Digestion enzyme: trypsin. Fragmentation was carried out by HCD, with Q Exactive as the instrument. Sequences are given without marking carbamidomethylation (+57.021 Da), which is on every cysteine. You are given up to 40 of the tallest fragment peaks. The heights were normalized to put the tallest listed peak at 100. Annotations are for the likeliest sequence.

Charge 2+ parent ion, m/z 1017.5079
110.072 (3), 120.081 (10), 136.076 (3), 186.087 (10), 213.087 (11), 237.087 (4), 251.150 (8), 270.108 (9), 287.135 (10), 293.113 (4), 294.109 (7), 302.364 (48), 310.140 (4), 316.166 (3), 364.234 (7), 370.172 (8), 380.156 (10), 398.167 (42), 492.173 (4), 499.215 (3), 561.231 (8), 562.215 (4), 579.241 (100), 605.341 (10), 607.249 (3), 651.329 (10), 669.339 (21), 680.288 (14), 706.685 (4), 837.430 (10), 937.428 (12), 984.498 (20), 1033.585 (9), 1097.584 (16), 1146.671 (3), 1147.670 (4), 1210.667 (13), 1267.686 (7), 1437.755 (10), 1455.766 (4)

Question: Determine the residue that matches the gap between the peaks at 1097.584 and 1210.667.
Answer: The gap amounts to 113.083; the matching residue is leucine or isoleucine (L/I) at residue mass 113.084.

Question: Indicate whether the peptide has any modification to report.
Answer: The answer is yes: oxidation on M4.

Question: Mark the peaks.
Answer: 110.072 -> immonium H, 120.081 -> immonium F, 136.076 -> immonium Y, 186.087 -> int. GQ, 213.087 -> int. PD, 251.150 -> b2, 270.108 -> int. PDG, 293.113 -> y2-17, 310.140 -> y2, 316.166 -> int. PAF, 364.234 -> b3, 398.167 -> int. PDGQ, 561.231 -> y5-18, 562.215 -> y5-17, 579.241 -> y5, 605.341 -> b6-64, 651.329 -> b6-18, 669.339 -> b6, 680.288 -> y6, 837.430 -> b8, 937.428 -> y9, 984.498 -> b9, 1033.585 -> b10-64, 1097.584 -> b10, 1146.671 -> b11-64, 1147.670 -> b11-64 isotope, 1210.667 -> b11, 1267.686 -> b12, 1437.755 -> b14-18, 1455.766 -> b14

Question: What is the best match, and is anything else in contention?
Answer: LHLM[Oxidation]GTPAFIIGSTPDGQY (confidence 99%)

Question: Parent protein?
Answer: 27 kDa outer membrane protein (dsbA_2, A0A128ZWM7), residues 215 to 233; it is shared, with other genes numbering 1.

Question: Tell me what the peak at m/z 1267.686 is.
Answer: Peak at m/z 1267.686, assigned b12: the first 12 residues (LHLMGTPAFIIG), charge 1+.

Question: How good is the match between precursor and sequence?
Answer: Compared with the calculated m/z (1017.5037), the error amounts to +4.1 ppm.